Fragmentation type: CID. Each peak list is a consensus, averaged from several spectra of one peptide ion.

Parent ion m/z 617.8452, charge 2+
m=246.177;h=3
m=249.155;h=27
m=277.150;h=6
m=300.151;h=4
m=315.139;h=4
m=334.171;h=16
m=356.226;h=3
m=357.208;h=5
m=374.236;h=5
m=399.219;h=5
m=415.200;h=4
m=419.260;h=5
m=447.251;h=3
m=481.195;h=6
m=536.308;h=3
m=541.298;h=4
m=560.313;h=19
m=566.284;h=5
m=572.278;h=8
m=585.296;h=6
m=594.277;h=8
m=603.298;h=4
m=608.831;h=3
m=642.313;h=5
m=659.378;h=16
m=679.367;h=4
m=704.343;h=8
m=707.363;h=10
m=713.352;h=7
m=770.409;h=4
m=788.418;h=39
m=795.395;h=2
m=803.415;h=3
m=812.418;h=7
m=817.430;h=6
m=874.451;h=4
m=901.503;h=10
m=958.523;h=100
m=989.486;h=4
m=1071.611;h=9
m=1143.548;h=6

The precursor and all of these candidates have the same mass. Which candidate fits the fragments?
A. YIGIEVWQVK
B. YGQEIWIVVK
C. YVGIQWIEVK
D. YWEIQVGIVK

Best fit: A

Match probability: 99%
Marked peaks:
246.177	y2
374.236	y3
560.313	y4
659.378	y5
788.418	y6
901.503	y7
958.523	y8
1071.611	y9
536.308	y9^2
277.150	b2
334.171	b3
447.251	b4
989.486	b8
356.226	y3-H2O
357.208	y3-NH3
770.409	y6-H2O
249.155	a2
419.260	a4
608.831	p-H2O^2
300.151	internal-GIE
315.139	internal-WQ
399.219	internal-GIEV